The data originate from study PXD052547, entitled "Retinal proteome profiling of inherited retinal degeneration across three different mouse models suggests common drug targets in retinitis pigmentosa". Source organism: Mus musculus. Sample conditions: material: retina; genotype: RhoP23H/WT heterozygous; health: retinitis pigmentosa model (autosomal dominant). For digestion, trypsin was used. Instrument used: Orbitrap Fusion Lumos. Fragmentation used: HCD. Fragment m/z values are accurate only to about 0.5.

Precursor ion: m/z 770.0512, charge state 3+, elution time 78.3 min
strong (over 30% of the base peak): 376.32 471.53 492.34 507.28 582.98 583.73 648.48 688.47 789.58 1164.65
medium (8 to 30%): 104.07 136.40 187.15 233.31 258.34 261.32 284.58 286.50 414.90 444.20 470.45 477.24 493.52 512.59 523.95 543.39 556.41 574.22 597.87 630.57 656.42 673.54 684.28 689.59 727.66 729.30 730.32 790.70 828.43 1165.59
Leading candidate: WVDTQVVLAMPYDTPVPGYR with an M+1 precursor
Assignment confidence: 0.80
Precursor neutral mass: 2307.132 Da (M+1 peak)
What each peak is: 492.34 y4; 688.47 y6; 789.58 y7; 1164.65 y10; 582.98 y10 2+; 648.48 y11 2+; 684.28 y12 2+; 630.57 b5; 729.30 b6; 828.43 b7; 414.90 b7 2+; 471.53 b8 2+; 258.34 a2; 104.07 imm M; 136.40 imm Y; 493.52 y4 iso1; 689.59 y6 iso1; 730.32 b6 iso1; 790.70 y7 iso1; 1165.59 y10 iso1